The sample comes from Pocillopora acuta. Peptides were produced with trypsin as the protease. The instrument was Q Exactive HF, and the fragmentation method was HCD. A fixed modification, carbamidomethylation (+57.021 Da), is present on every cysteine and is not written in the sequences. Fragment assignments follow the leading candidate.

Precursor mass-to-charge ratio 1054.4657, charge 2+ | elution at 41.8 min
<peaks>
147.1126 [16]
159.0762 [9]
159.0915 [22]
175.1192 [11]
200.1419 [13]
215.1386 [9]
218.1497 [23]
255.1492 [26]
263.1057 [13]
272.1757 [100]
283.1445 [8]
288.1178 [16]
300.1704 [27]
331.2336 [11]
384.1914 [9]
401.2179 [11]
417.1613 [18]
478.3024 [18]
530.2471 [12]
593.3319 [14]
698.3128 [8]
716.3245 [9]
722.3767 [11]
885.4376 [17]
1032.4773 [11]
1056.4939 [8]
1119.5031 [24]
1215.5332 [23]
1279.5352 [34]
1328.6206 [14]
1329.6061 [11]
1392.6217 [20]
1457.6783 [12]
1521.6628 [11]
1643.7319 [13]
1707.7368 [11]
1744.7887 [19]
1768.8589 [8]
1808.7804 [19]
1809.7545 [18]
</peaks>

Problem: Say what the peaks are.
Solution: y1 +K = 147.1126, y2 +A = 218.1497, y3 +I = 331.2336, y4 +F = 478.3024, y5 +D = 593.3319, y6 +E = 722.3767, y7 +Y = 885.4376, y8 +M[+15.9949] = 1032.4773, y9 +S = 1119.5031, y10 +C = 1279.5352, y11 +L = 1392.6217, y12 +E = 1521.6628, y14 +GE = 1707.7368, y15 +T = 1808.7804, b2 +WI = 300.1704, b3 +T = 401.2179, b6 +GEE = 716.3245, y10-CH4SO = 1215.5332, y11-CH4SO = 1328.6206, y14-CH4SO = 1643.7319, b6-H2O = 698.3128, a2 = 272.1757, internal TG = 159.0762, internal IT = 215.1386, internal TGE = 288.1178, internal TGEE = 417.1613, W immonium = 159.0915

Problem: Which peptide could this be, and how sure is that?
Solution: WITGEELCSM[+15.9949]YEDFIAK (prob. 99%)

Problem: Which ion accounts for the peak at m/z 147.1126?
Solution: The signal at m/z 147.1126 corresponds to y1, namely the last residue (K), charge 1+.

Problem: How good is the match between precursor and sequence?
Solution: m/z calculated: 1054.4712. Resulting error: -5.2 ppm.

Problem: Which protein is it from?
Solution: Enolase (pdam_00014587, A0A3M6UH98, Pocillopora damicornis), residues 197 to 213.

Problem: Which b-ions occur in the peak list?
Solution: b2, b3 and b6.